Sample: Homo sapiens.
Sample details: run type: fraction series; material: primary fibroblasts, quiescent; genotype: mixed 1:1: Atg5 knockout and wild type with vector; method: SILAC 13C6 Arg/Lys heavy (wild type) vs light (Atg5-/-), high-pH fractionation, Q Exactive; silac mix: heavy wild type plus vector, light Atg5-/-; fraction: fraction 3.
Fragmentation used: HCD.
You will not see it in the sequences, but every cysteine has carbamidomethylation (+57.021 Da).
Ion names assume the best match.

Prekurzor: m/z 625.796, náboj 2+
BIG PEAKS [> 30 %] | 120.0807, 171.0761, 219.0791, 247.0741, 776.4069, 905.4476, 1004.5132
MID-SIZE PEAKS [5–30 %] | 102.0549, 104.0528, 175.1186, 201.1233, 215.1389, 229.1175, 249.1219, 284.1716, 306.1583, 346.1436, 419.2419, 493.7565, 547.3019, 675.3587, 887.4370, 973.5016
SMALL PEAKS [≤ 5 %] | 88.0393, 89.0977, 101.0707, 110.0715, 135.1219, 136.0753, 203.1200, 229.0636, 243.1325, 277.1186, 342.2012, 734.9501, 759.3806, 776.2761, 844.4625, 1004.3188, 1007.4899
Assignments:
88.0393  a1
101.0707  Q immonium
102.0549  E immonium
104.0528  M immonium
175.1186  y1
201.1233  int(VE-28)
219.0791  a2
229.0636  b2-18
229.1175  int(VE)
247.0741  b2
306.1583  y2
346.1436  b3
419.2419  y3
493.7565  y8-18(2+)
547.3019  y4
675.3587  y5
759.3806  y6-17
776.4069  y6
887.4370  y7-18
905.4476  y7
1004.5132  y8
Shortlist:
1) DMVETQQLMR (high, 99%)
Mods: none; Chemical formula: C50H87N15O18S2; Monoisotopic mass: 1249.5795 Da; Backbone bonds with an ion: 8 of 9; Neutral mass: 1249.577 Da; Order not shown by the fragments: D1-M2